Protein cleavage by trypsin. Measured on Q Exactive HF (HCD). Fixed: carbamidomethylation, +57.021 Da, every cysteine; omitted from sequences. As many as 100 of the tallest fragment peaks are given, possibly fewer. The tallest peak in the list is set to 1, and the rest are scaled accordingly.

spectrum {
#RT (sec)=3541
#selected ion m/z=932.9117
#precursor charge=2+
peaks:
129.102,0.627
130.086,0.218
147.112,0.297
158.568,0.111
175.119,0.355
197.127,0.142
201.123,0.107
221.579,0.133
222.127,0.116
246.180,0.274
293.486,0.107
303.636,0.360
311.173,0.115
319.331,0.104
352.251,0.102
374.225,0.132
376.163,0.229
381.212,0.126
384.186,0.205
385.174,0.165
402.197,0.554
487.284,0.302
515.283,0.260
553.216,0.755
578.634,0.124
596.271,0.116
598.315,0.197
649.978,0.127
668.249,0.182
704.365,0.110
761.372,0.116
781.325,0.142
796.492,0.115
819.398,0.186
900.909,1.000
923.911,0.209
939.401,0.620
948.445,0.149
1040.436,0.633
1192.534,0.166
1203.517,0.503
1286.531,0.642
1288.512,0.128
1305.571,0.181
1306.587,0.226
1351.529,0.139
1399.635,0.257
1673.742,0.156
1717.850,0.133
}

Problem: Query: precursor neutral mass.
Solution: 1863.809 Da, obtained as 2 × (m/z − 1.00728).

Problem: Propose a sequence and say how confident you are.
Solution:
* KGTDIM(+15.99)YTGTLDCW(+31.99)R 90%

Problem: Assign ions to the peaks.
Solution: y1 at 175.119 | y2-NH3 at 376.163 | b4-H2O at 384.186 | b4-NH3 at 385.174 | b4 at 402.197 | a5 at 487.284 | b5 at 515.283 | y3 at 553.216 | b6-CH4SO at 598.315 | y4 at 668.249 | y5 at 781.325 | precursor-CH4SO²⁺ at 900.909 | precursor-H2O²⁺ at 923.911 | y7 at 939.401 | y8 at 1040.436 | y9 at 1203.517 | y11-CH4SO at 1399.635

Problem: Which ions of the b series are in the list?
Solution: b4 and b5.